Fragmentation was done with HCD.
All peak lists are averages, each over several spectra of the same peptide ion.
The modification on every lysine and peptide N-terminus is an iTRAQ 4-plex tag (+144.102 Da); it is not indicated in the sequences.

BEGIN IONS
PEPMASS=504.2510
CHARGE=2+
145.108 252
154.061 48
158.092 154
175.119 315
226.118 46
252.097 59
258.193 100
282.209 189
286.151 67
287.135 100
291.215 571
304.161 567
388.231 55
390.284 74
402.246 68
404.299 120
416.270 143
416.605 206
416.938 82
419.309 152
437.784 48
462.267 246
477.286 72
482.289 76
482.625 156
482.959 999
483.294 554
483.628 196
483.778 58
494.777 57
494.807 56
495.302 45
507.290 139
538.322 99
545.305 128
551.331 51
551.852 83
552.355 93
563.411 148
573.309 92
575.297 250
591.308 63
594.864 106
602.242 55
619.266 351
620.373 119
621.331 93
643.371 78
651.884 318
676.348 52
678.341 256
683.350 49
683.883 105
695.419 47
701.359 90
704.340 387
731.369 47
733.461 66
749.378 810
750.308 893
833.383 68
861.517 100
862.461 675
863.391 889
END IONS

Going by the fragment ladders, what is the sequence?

Precursor m/z 504.2510, charge 2+, neutral mass 1006.487 Da.

Reading from the C-terminal end, the y series starts at water plus a proton (19.018):
y1 175.119: +156.101 = R
y2 304.161: +129.042 = E
y? 619.266: +315.105 = a mass that would fit E + W
y? 750.308: +131.042 = M
Whole peptide (MH+) minus the last y ion: 257.19 = L/I with the terminal +144.10

The b series is read from the N-terminus and starts from a proton (1.007):
b1 258.193: +257.186 = L/I with the terminal +144.10
b? 575.297: +317.104 = a mass that would fit M + W
b? 704.340: +129.043 = E
b? 833.383: +129.043 = E
Subtracting water and the last b ion from MH+: 156.10 = R

Between the cleavages of b 575.297 and y 619.266, by the precursor mass: 186.06 = a mass that would fit W, or A + D, or E + G

So far the sequence reads LM[gap 186.06]EER, with masses in place of the unread parts. Read L as L or I.

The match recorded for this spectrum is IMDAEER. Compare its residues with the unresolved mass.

186.06 Da is DA, whose residues add up to 186.064.
Whole peptide: calculated 1006.488 Da, measured 1006.487.

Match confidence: 0.99
Marked peaks: 175.119 = y1, 304.161 = y2, 619.266 = y5, 750.308 = y6, 258.193 = b1, 575.297 = b4, 704.340 = b5, 833.383 = b6, 158.092 = y1-NH3, 286.151 = y2-H2O, 287.135 = y2-NH3, 602.242 = y5-NH3, 676.348 = a5, 145.108 = whole tag